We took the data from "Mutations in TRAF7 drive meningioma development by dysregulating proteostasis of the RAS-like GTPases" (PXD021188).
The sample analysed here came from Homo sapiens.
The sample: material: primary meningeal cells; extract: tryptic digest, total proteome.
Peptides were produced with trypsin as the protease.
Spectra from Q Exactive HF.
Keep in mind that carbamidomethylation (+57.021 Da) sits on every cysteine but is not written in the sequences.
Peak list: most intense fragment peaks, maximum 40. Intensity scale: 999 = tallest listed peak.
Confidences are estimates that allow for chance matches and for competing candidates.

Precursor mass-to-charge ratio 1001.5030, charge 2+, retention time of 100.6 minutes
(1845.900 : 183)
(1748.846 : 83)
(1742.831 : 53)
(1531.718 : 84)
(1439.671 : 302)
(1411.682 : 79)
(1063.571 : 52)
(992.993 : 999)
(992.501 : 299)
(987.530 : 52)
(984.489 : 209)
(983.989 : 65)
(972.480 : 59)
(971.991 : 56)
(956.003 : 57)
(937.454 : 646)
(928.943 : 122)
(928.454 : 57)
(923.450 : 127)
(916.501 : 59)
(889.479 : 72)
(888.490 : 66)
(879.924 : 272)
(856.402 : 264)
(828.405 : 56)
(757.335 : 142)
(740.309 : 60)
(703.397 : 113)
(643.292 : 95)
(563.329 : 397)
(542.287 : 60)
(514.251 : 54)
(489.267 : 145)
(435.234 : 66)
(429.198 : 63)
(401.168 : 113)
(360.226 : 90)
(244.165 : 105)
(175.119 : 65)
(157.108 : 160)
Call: RPPSAFFLFCSEYRPK - highly likely, 90%
Mods: only the fixed ones
Molecular formula: C94H136N24O23S
Error: -0.8 ppm
Intensity explained: 49%
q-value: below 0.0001
From protein: High mobility group protein B1 (HMGB1, P09429)
Taxon: Homo sapiens
Neutral mass: 2000.991 Da
Order not fixed by the main ion series: P3-L8, C10-E12, Y13-R14
Peak annotations: 244.165 is y2 | 563.329 is y4 | 879.924 is b14++ | 916.501 is b8 | 923.450 is y15++ | 928.454 is b15++ | 992.501 is precursor-H2O++ | 992.993 is precursor-NH3++ | 1063.571 is b9 | 1411.682 is a12 | 1439.671 is b12 | 1748.846 is y14 | 1845.900 is y15